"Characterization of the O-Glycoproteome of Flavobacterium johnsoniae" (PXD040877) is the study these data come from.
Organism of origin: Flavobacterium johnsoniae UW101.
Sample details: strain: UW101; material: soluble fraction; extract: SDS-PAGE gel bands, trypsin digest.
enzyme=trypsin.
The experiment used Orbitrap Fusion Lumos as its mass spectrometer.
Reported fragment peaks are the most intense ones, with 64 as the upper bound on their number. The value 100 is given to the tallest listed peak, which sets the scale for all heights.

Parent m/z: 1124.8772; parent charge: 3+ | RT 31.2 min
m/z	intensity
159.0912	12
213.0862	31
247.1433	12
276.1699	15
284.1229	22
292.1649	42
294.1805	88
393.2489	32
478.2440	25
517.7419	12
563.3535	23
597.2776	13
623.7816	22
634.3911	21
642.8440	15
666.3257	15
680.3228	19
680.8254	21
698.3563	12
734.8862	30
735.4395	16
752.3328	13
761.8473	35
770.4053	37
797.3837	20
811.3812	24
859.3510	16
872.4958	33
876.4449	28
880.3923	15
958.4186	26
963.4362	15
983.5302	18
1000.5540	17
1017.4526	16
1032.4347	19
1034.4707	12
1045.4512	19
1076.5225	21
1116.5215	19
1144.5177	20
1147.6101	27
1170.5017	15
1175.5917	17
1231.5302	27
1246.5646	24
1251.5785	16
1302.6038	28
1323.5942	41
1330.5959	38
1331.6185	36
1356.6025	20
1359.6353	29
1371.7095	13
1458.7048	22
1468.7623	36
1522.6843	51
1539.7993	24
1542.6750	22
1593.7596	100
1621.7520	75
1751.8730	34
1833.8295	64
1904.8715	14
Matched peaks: Imm-W at 159.0912, internal PD at 213.0862, internal VF at 247.1433, y2-H2O at 276.1699, internal PDA at 284.1229, b2 at 292.1649, y2 at 294.1805, y3 at 393.2489, b3 at 478.2440, y5 at 563.3535, internal PSHFQ at 597.2776, y6 at 634.3911, y11 2+ at 642.8440, y13 2+ at 734.8862, y7 at 735.4395, b14 2+ at 761.8473, y14 2+ at 770.4053, b15 2+ at 811.3812, y8 at 872.4958, y16 2+ at 876.4449, y9-NH3 at 983.5302, y9 at 1000.5540, b11 at 1323.5942, y12 at 1371.7095, y13 at 1468.7623, b14 at 1522.6843, y14 at 1539.7993, a15 at 1593.7596, b15 at 1621.7520, y16 at 1751.8730, b17 at 1833.8295, b18 at 1904.8715
Candidate: YKWSVSGDREDAAGVPDAPSHFQHTAGLVFK 99%
PTMs: none; Elemental formula: C152H222N42O46; Mass error: -6.7 ppm; Share of listed intensity explained: 61%; Bonds covered: 16 of 30; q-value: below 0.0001; Source protein: OmpA/MotB domain protein (Fjoh_0697, A5FM39); Organism: Flavobacterium johnsoniae